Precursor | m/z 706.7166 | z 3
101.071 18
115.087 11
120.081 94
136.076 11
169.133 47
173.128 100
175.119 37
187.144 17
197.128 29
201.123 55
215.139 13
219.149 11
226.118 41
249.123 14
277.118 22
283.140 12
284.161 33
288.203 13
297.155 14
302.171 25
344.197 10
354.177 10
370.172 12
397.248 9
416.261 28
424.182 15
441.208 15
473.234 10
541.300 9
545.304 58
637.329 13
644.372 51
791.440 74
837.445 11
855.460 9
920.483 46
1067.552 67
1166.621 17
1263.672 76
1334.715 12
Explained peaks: immonium Q = 101.071, immonium F = 120.081, PV-CO internal = 169.133, a2 = 173.128, y1 = 175.119, TI-CO internal = 187.144, PV internal = 197.128, b2 = 201.123, TI internal = 215.139, PQ internal = 226.118, FE-CO internal = 249.123, FE internal = 277.118, GPQ internal = 283.140, b3-H2O = 284.161, y2 = 288.203, PQA internal = 297.155, b3 = 302.171, PVF internal = 344.197, GPQA internal = 354.177, SGPQ internal = 370.172, b4-H2O = 397.248, y3 = 416.261, b6-H2O = 541.300, y4 = 545.304, y5 = 644.372, y6 = 791.440, b9-H2O = 837.445, b9 = 855.460, y7 = 920.483, y8 = 1067.552, y9 = 1166.621, y10 = 1263.672, y11 = 1334.715
Rank 1: TVTISGPQAPVFEFVEQLR
Match probability: 99%
Error: +5.8 ppm
Share of listed intensity explained: 93%
Backbone bonds with an ion: 13 of 18
From protein: Fatty acid synthase (FASN, P49327)
Residues: 648-666
Neutral mass: 2117.128 Da
Order taken from the database: T1-V2, I4-Q8

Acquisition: The specimen is from Homo sapiens. Sample conditions: material: breast tumour tissue (FFPE) spiked with super-SILAC mix. Peptide fragmentation: HCD.